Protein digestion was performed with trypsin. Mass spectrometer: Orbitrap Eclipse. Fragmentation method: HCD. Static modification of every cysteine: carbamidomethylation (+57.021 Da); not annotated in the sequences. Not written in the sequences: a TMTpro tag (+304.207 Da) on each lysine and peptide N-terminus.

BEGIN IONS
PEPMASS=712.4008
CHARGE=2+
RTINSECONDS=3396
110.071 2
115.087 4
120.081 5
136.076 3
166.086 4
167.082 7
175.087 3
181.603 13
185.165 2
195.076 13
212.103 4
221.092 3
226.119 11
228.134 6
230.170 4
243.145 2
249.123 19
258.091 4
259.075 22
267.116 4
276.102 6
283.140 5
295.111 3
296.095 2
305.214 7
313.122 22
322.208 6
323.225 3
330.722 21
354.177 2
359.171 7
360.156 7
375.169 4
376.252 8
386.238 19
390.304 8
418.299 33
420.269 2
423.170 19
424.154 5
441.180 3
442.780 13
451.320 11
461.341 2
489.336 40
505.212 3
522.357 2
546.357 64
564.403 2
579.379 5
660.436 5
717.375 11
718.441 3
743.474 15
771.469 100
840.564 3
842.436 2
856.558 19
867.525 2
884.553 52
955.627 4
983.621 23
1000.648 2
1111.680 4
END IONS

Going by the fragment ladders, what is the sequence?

Precursor m/z 712.4008, charge 2+, neutral mass 1422.787 Da.

The y ladder begins at 19.018 (water plus a proton) and is read from the C-terminus:
y1 166.086: +147.068 = F
y2 313.122: +147.036 = M(+15.99)
y3 441.180: +128.058 = Q
The last y ion falls 982.61 short of MH+, which corresponds to an unresolved gap

Reading from the N-terminal end, the b series starts at a proton (1.007):
b1 418.299: +417.292 = L/I with the terminal +304.21
b2 489.336: +71.037 = A
b3 546.357: +57.021 = G
b5 771.469: +225.112 = a gap that may be P + Q (this step gives no order)
b6 884.553: +113.084 = L/I
b7 983.621: +99.068 = V
b8 1111.680: +128.059 = Q
MH+ - H2O - last b ion: 294.10 = a gap that may be F + M(+15.99), or M + Y (this step gives no order)

So far the sequence reads LAG{225.112}LVQM[+15.9949]F, with masses in place of the unread parts. L is written for L/I.

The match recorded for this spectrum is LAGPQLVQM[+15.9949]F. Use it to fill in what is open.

225.112: PQ, 225.111 by calculation
Total: 1422.787 Da calculated, 1422.787 Da from the precursor.

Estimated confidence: 0.99
Identified fragments: 120.081: imm(F); 166.086: y1; 226.119: int(PQ); 228.134: int(VQ); 249.123: y2-64; 276.102: int(QM[+15.9949]); 283.140: int(GPQ); 295.111: y2-18; 305.214: tag ion; 313.122: y2; 354.177: int(AGPQ); 375.169: int(VQM[+15.9949]); 390.304: a1; 418.299: b1; 423.170: y3-18; 424.154: y3-17; 441.180: y3; 461.341: a2; 489.336: b2; 546.357: b3; 743.474: a5; 771.469: b5; 856.558: a6; 867.525: b6-17; 884.553: b6; 955.627: a7; 983.621: b7; 1111.680: b8